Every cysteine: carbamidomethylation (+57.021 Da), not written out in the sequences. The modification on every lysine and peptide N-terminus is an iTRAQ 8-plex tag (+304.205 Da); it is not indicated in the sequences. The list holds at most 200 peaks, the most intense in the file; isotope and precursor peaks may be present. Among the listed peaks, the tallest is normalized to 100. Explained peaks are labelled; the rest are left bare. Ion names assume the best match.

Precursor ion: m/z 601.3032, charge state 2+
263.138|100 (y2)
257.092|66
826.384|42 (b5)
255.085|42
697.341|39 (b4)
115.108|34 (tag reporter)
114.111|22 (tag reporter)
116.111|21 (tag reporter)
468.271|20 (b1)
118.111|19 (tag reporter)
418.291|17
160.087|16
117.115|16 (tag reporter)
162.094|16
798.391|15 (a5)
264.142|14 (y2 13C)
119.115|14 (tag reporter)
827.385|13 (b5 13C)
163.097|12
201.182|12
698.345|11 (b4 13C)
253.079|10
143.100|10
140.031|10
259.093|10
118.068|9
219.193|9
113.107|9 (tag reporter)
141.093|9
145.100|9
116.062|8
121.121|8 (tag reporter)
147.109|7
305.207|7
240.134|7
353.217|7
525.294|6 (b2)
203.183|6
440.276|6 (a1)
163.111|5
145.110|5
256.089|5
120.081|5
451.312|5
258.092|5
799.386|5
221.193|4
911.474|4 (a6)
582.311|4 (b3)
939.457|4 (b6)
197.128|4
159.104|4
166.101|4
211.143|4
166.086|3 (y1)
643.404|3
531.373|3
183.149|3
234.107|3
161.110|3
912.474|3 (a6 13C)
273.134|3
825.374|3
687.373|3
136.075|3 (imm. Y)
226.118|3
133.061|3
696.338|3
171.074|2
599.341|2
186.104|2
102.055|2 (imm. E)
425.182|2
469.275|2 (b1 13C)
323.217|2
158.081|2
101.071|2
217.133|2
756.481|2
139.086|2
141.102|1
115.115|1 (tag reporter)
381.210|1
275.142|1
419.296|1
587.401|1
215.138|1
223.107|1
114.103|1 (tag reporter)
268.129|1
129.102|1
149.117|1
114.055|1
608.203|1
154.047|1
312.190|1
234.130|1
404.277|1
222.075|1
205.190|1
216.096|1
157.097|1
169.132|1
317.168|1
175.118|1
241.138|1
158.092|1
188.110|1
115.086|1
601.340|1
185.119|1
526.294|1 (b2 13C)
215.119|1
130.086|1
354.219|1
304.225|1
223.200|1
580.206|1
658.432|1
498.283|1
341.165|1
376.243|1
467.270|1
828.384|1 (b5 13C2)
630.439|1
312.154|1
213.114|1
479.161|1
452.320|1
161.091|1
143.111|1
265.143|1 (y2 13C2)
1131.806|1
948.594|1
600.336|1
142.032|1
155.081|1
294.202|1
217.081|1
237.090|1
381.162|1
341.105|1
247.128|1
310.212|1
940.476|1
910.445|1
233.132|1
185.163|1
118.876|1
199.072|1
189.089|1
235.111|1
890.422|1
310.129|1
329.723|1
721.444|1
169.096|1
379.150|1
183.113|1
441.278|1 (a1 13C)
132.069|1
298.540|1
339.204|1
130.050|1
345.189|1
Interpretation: YGGDEIPF [near certain, 99%]
PTMs: only the fixed ones; Mass error: -4.3 ppm; Bonds covered: 7 of 7; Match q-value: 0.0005; Protein's organism: Homo sapiens; Precursor neutral mass: 1200.592 Da; Order taken from the database: none

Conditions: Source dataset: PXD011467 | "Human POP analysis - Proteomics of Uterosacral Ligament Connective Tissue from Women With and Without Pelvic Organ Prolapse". The sample is from Homo sapiens. Sample details: material: uterosacral ligament connective tissue. The digestion used trypsin. MS used: Q Exactive.